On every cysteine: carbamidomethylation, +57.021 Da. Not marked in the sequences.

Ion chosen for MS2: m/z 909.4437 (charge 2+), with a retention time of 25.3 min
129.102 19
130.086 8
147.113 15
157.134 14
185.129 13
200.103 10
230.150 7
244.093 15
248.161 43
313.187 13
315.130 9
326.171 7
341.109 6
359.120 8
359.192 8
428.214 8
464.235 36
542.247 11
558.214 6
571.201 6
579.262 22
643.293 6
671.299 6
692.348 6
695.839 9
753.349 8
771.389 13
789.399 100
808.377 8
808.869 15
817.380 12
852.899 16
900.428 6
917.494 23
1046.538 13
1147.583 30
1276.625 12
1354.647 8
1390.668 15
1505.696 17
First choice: IAQDNETEKPIDSETK
Reliability: very high, 99%
Competing matches: none
Mods: none
Precursor mass error: +2.1 ppm
Observed mass: 1816.873 Da
Labelled peaks:
129.102 19 y1-H2O+
130.086 8 y1-NH3+
147.113 15 y1+
157.134 14 a2+
185.129 13 b2+
200.103 10 int. AQ
230.150 7 y2-H2O+
244.093 15 int. QD
248.161 43 y2+
313.187 13 b3+
315.130 9 int. AQD
326.171 7 int. PID
341.109 6 int. DNE-H2O
359.120 8 int. DNE
359.192 8 y3-H2O+
428.214 8 b4+
464.235 36 y4+
542.247 11 int. PIDSE
558.214 6 n/a
571.201 6 n/a
579.262 22 y5+
643.293 6 int. PIDSET
671.299 6 b6+
692.348 6 y6+
695.839 9 y12++
753.349 8 y13++
771.389 13 y7-H2O+
789.399 100 y7+
808.377 8 y14-H2O++
808.869 15 y14-NH3++
817.380 12 y14++
852.899 16 y15++
900.428 6 precursor-H2O++
917.494 23 y8+
1046.538 13 y9+
1147.583 30 y10+
1276.625 12 y11+
1354.647 8 b12+
1390.668 15 y12+
1505.696 17 y13+

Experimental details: Sample species: Homo sapiens. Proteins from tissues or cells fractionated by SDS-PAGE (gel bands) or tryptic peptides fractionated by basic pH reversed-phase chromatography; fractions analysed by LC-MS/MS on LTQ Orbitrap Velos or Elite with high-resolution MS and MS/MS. The sample: clinical group: histologically normal; time: adult; material: retina; extract: basic reversed-phase peptide fractionation; method: basic reversed-phase fractionation, LTQ Orbitrap Elite; fraction: 10. The spectra were recorded with HCD fragmentation.